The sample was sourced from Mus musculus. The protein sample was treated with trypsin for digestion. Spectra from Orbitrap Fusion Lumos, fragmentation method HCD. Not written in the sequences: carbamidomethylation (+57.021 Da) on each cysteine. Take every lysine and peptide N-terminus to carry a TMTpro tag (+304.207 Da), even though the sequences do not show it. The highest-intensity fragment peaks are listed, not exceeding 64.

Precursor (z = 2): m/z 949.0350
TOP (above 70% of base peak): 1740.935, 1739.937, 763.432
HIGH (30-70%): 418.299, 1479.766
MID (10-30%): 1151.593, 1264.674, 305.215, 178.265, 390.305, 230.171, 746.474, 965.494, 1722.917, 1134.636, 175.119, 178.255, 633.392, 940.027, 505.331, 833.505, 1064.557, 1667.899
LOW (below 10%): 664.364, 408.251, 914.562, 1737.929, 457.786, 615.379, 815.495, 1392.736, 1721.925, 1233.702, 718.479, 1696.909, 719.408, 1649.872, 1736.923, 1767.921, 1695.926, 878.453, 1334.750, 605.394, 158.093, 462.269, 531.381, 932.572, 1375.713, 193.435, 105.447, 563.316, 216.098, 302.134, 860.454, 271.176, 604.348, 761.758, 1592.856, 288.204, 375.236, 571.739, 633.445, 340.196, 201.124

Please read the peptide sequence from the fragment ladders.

Charge 2+ and m/z 949.0350 put the neutral mass of the precursor at 1896.055 Da.

y-ion series, C-terminus onward, starting at 19.018 (water plus a proton):
y1 175.119: +156.101 = R
y2 288.204: +113.085 = L/I
y3 375.236: +87.032 = S
y4 462.269: +87.033 = S
y5 563.316: +101.047 = T
y6 664.364: +101.048 = T
y7 763.432: +99.068 = V
y8 878.453: +115.021 = D
y9 965.494: +87.041 = S
y10 1064.557: +99.063 = V
y11 1151.593: +87.036 = S
y12 1264.674: +113.081 = L/I
y13 1392.736: +128.062 = Q
y14 1479.766: +87.030 = S
End of the y ladder to MH+: 417.30 = L/I with the terminal +304.21

Take a proton (1.007) as the start and read the b series from the N-terminus:
b1 418.299: +417.292 = L/I with the terminal +304.21
b2 505.331: +87.032 = S
b3 633.392: +128.061 = Q
b4 746.474: +113.082 = L/I
b5 833.505: +87.031 = S
b6 932.572: +99.067 = V
b8 1134.636: +202.064 = possibly A + M, or D + S (order not shown)
b9 1233.702: +99.066 = V
b10 1334.750: +101.048 = T

Peptide: LSQLSVSDVTTSSLR | calculated mass: 1896.049 Da. The ladders do not distinguish L from I.

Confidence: confident, 99%
Peak assignments: y7 at 763.432; b1 at 418.299; y14 at 1479.766; y11 at 1151.593; y12 at 1264.674; tag ion at 305.215; a1 at 390.305; b4 at 746.474; y9 at 965.494; b8 at 1134.636; y1 at 175.119; b3 at 633.392; precursor-H2O++ at 940.027; b2 at 505.331; b5 at 833.505; y10 at 1064.557; y6 at 664.364; b6-H2O at 914.562; b3-H2O at 615.379; b5-H2O at 815.495; y13 at 1392.736; b9 at 1233.702; a4 at 718.479; y8 at 878.453; b10 at 1334.750; a3 at 605.394; y1-NH3 at 158.093; y4 at 462.269; b6 at 932.572; y13-NH3 at 1375.713; y5 at 563.316; int SQ at 216.098; int VSD at 302.134; y8-H2O at 860.454; y2-NH3 at 271.176; y2 at 288.204; y3 at 375.236; int LS at 201.124